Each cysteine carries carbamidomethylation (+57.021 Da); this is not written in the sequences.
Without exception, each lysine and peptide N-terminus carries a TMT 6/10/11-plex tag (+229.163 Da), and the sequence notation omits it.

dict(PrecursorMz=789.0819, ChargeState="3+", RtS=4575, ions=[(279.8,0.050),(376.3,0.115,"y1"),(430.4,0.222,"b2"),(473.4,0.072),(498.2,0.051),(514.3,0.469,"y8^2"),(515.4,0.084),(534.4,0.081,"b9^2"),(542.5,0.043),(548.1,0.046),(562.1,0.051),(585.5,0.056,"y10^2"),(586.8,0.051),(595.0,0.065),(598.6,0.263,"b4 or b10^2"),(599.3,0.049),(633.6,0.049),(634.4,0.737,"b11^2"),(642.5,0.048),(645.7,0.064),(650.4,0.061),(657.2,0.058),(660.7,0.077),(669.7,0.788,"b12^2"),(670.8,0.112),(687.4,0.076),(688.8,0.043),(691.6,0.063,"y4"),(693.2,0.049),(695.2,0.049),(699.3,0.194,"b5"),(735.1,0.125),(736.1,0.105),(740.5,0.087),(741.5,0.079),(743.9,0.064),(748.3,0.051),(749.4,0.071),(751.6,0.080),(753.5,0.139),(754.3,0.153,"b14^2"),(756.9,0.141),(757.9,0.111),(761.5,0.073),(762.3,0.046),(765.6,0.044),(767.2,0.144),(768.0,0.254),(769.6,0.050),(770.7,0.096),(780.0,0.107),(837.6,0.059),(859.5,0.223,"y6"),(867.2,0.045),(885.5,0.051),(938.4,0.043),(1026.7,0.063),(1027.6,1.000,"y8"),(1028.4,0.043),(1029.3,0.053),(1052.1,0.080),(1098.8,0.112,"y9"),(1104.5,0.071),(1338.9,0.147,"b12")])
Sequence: EAPATPAAEEAAPAPAEGEK - 99%
Modified residues: only the fixed ones | Molecular formula: C97[13C]8H167N23[15N]2O36 | Calculated monoisotopic mass: 2364.2215 Da | Mass error: +1.0 ppm | Intensity explained: 56% | Bonds covered: 9 of 19 | Protein: Nucleolar protein 56 (PAPYR_10545, A0ABQ8UBD6) | Observed mass: 2364.224 Da

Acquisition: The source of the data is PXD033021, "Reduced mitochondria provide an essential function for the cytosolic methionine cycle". The biological source of the sample is Paratrimastix pyriformis. Sample details: material: cells; tmt channels: differential centrifugation subcellular fractions (LOPIT). The enzyme used for digestion was trypsin. Instrument used: Orbitrap Fusion. Fragmentation used: CID. Fragment m/z values are accurate only to about 0.5.